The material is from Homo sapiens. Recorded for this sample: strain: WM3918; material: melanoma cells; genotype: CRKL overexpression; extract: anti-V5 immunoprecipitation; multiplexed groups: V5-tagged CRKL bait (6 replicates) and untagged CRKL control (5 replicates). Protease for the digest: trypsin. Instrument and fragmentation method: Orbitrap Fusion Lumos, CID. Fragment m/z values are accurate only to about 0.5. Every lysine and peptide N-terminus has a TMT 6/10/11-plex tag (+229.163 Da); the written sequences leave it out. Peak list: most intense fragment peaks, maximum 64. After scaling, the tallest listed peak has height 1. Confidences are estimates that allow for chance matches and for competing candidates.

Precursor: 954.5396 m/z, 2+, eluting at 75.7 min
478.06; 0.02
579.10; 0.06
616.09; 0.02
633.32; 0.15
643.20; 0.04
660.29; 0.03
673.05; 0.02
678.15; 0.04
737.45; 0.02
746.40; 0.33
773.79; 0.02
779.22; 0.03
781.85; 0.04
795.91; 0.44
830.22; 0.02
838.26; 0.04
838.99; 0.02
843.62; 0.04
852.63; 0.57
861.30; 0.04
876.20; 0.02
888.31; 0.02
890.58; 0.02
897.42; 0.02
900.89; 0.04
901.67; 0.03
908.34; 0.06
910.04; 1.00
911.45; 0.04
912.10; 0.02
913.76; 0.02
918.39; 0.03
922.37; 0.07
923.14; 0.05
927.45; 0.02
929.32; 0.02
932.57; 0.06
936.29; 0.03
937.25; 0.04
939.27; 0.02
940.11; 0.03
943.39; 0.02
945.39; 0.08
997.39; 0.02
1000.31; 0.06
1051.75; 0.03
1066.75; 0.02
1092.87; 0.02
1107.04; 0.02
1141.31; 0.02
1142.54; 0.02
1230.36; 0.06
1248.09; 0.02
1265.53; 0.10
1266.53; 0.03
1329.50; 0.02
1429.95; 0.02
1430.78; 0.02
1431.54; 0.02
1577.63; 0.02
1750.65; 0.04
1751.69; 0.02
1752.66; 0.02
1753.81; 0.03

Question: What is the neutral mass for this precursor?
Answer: That works out to 1907.065 Da: (m/z − 1.00728) × 2.

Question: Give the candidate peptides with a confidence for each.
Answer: TFTVTEKPEVIDA
Confidence: very high

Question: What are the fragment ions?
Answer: {"579.10": "b3", "633.32": "b7^2", "643.20": "y6", "660.29": "b4-18", "678.15": "b4", "746.40": "b9^2", "779.22": "b5", "795.91": "b10^2", "852.63": "b11^2", "908.34": "b6", "910.04": "b12^2", "945.39": "precursor-18^2", "1000.31": "y7", "1230.36": "y9", "1265.53": "b7", "1266.53": "b7 13C", "1430.78": "y11"}

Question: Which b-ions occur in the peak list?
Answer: b3, b4, b5, b6, b7, b9, b10, b11 and b12.

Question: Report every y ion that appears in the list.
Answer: y6, y7, y9 and y11.